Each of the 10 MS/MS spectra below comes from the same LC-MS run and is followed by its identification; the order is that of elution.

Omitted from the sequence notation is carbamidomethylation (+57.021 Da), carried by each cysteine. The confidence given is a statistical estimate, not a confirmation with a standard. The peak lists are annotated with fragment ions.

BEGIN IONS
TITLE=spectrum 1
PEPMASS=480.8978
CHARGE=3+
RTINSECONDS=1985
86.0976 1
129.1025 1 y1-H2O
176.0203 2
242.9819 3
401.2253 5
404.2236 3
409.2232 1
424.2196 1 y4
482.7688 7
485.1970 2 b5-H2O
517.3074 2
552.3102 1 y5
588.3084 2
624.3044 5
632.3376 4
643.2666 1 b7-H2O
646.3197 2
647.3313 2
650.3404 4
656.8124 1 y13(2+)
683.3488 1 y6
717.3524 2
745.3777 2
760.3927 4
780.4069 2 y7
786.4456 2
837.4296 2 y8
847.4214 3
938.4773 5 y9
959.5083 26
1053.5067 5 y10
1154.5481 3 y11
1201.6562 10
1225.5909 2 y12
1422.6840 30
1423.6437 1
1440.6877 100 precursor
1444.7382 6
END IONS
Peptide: QSATDTGPMKGYGK - probable, 90%
Chemical formula: C60H97N17O22S; Calculated mass: 1439.6715 Da; Source protein: Lipopolysaccharide export system protein LptA (lptA, A0A5E6S5N8)
Further peaks fit a co-eluting peptide: LSQDIGTAR, charge 2, m/z 480.76; its peaks: y4 (404.2236), y5 (517.3074), y6 (632.3376), y7 (760.3927), y8 (847.4214)

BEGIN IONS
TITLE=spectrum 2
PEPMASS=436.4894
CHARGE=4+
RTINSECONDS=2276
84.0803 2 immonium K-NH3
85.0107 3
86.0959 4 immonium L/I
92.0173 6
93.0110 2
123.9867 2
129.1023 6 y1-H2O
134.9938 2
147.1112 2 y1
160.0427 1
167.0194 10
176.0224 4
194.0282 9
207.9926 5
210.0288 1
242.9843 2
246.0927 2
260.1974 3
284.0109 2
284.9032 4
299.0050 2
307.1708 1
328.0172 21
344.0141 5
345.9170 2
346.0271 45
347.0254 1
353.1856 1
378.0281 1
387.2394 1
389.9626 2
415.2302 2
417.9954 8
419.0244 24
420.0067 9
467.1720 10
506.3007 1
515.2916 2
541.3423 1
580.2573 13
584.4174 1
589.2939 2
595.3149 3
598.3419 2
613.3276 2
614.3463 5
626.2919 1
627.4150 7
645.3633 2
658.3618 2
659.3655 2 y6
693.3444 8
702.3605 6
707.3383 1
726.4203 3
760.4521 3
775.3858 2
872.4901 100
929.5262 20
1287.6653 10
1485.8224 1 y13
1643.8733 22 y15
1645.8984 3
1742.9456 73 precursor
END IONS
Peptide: VTGNDKLRAEGVVQEK - probable, 90%
Chemical formula: C73H127N23O26; Calculated mass: 1741.9323 Da
Further peaks fit a co-eluting peptide: KSAQPTLICCK, charge 3, m/z 435.89; its peaks: b4 (415.2302), y3 (467.1720), y4 (580.2573), b6 (613.3276), y5 (693.3444)

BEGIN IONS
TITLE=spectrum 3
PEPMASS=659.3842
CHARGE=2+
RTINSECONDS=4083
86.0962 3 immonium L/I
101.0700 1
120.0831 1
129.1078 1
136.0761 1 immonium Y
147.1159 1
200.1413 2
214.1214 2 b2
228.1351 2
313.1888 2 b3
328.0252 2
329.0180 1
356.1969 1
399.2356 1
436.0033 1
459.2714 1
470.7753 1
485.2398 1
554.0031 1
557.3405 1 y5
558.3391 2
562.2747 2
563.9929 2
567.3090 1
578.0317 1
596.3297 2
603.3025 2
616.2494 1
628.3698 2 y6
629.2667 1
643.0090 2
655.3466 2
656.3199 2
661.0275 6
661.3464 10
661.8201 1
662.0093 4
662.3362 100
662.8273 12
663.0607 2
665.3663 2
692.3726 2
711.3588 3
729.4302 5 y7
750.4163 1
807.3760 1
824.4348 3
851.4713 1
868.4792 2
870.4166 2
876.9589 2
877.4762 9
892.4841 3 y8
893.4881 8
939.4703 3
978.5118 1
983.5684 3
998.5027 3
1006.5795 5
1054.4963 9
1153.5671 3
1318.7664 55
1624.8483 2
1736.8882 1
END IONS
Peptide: VNVLYTAPTAIR - probable, 90%
Chemical formula: C60H100N16O17; Calculated mass: 1316.7452 Da; Source protein: Acetyl-coenzyme A synthetase (acs, A0AAE2U514)

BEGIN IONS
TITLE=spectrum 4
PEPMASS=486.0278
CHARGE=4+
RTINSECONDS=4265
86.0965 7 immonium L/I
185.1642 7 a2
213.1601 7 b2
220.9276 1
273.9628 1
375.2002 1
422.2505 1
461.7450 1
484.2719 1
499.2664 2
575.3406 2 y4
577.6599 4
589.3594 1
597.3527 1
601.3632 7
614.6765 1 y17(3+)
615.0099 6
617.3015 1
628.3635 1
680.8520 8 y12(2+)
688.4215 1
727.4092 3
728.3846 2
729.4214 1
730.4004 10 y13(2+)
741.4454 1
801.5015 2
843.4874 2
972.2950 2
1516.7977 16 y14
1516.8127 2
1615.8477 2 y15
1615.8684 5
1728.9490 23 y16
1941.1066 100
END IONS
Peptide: VLLVGVGKDAELGDRPFR - probable, 90%
Chemical formula: C87H145N25O25; Calculated mass: 1940.0843 Da

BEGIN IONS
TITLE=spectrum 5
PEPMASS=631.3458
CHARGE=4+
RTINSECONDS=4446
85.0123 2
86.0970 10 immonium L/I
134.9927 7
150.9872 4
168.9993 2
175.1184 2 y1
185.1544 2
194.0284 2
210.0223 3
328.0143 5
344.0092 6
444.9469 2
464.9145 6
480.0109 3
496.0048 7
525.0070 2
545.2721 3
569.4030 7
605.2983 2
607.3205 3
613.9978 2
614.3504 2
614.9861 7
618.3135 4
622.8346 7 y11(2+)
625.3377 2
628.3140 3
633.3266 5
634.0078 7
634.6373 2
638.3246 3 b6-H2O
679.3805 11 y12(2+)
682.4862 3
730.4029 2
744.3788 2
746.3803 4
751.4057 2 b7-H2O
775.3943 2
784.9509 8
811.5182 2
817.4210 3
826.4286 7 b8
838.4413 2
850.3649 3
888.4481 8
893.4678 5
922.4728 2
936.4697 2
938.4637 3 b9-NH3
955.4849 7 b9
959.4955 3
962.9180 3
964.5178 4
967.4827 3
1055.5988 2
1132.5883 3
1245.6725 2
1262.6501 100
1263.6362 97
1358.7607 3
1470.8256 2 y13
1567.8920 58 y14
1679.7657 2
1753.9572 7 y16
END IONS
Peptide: QKVGDQLGEPLLINTNLSAAERR - probable, 90%
Chemical formula: C107H184N34O36; Calculated mass: 2521.3612 Da

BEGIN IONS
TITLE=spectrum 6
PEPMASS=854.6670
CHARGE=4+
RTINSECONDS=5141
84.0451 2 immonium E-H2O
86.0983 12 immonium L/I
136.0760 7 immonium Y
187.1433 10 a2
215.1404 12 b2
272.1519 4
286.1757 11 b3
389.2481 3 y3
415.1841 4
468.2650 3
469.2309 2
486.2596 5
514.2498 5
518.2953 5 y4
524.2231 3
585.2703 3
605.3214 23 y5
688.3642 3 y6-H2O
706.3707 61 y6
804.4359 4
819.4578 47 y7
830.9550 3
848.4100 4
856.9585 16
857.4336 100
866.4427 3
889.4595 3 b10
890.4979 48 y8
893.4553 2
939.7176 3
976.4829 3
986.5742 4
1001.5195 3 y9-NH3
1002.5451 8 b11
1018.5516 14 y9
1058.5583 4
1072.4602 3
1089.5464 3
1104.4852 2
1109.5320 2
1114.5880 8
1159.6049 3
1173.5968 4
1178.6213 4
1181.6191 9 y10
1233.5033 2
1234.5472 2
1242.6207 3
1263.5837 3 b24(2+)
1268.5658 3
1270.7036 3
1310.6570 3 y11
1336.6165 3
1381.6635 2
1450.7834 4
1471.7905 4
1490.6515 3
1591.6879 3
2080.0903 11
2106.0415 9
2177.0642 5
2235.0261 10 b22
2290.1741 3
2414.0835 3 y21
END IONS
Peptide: TLALSSATGSLSDADRTSNQEEYQALTSELTR - probable, 90%
Chemical formula: C140H231N41O58; Calculated mass: 3414.6387 Da; Source protein: Flagellin (fliC, A0A5E6Q6T3)

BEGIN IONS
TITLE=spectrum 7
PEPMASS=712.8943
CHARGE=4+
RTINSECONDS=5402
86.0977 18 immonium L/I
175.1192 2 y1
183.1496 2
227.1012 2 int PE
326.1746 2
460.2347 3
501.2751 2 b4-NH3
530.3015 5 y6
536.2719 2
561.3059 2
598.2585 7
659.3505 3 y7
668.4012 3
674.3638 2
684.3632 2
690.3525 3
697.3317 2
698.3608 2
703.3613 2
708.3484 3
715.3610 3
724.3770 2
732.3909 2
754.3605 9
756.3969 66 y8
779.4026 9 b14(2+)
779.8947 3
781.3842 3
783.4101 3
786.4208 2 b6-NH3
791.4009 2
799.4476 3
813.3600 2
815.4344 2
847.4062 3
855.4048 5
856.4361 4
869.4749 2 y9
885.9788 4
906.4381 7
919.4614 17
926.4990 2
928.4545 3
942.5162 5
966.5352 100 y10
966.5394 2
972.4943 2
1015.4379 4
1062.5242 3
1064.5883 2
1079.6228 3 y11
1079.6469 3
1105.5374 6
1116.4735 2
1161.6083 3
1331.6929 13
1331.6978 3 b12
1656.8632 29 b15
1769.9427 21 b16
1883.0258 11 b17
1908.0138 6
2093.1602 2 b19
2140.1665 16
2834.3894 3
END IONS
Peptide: KFLEERDAGTLAPEVLLPIPEAGGVAR - probable, 90%
Chemical formula: C128H210N34O39; Calculated mass: 2847.5494 Da
Further peaks fit a co-eluting peptide: GHQVNIGEAVGVIAAQSIGEPGTQLTM(ox)R, charge 4, m/z 713.12; its peaks: b9 (906.4381), y8 (919.4614), y10 (1105.5374), b12 (1161.6083)

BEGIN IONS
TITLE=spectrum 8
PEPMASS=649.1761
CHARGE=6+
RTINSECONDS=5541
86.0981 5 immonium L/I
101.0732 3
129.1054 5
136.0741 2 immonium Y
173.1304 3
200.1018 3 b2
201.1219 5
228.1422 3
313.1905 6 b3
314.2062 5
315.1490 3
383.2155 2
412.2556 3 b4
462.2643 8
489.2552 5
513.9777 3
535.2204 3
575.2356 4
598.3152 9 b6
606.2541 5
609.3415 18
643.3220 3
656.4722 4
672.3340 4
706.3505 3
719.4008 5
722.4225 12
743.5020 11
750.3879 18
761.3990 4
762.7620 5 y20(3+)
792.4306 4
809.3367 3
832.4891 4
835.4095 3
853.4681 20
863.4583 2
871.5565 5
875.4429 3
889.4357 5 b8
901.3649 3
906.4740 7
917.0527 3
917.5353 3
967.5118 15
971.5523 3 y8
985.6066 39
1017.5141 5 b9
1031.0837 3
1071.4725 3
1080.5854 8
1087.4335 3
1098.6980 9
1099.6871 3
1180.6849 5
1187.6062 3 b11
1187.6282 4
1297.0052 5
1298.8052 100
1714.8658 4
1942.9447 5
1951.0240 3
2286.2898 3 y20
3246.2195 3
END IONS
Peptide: AQIVADYQQAVGDTGSPEVQVALLTHNINKLQGHFK - probable, 90%
Chemical formula: C172H273N49O54; Calculated mass: 3889.0122 Da; Source protein: Small ribosomal subunit protein uS15 (rpsO, C3K256)
Further peaks fit a co-eluting peptide: SLINQSVIAILK, charge 2, m/z 649.91; its peaks: b2 (201.1219), b3 (314.2062), y6 (656.4722), y7 (743.5020), y8 (871.5565), y9 (985.6066)

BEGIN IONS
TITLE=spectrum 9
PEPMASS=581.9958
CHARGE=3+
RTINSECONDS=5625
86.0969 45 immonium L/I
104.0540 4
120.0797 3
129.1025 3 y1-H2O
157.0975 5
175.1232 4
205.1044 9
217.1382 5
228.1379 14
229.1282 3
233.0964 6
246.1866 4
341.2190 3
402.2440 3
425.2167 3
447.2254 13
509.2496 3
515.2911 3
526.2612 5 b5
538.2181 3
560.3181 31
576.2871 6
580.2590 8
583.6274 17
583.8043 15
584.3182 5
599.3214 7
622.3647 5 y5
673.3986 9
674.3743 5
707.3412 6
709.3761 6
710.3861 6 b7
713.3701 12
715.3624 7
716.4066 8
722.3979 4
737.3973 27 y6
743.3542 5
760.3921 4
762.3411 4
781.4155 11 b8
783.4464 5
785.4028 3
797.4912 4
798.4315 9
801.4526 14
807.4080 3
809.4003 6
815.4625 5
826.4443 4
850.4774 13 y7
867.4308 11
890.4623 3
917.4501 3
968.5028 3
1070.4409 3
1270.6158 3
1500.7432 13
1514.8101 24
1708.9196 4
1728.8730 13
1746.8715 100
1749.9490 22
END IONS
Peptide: TPQQALAALLDLHQPK - probable, 90%
Chemical formula: C78H130N22O23; Calculated mass: 1742.9679 Da

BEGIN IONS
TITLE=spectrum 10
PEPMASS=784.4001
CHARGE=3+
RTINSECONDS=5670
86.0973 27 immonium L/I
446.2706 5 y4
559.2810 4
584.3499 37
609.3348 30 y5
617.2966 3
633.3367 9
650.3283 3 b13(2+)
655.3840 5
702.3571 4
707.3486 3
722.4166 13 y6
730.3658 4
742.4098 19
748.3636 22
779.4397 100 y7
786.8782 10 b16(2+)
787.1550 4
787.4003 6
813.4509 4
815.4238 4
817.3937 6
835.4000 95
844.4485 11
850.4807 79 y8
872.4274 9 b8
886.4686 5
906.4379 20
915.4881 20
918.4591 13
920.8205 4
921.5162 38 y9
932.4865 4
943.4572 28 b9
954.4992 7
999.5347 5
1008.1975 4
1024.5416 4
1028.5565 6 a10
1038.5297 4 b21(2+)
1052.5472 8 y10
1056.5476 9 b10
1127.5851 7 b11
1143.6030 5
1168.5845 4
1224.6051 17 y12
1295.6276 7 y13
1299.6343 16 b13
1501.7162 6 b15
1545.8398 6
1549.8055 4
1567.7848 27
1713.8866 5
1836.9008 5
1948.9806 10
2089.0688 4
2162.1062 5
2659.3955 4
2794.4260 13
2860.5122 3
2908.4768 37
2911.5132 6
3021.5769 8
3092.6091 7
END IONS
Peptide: VKGEWNSAAIAGDMAAGLYGLTR - confident, 99%
Chemical formula: C103H163N29O32S; Calculated mass: 2350.1740 Da

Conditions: organism=Pseudomonas fluorescens. Pseudomonas fluorescens isolates from an apple packhouse that inhibit Listeria on solid media were profiled by whole-cell lysate proteomics to compare secretion system proteins, especially the type VI secretion system, among strains. Four strains were analysed. Conditions of this sample: material: cells; medium: BHI broth; time: 24 h growth; extract: whole-cell lysate, tryptic digest. The digesting enzyme was trypsin. Instrument: TripleTOF 6600.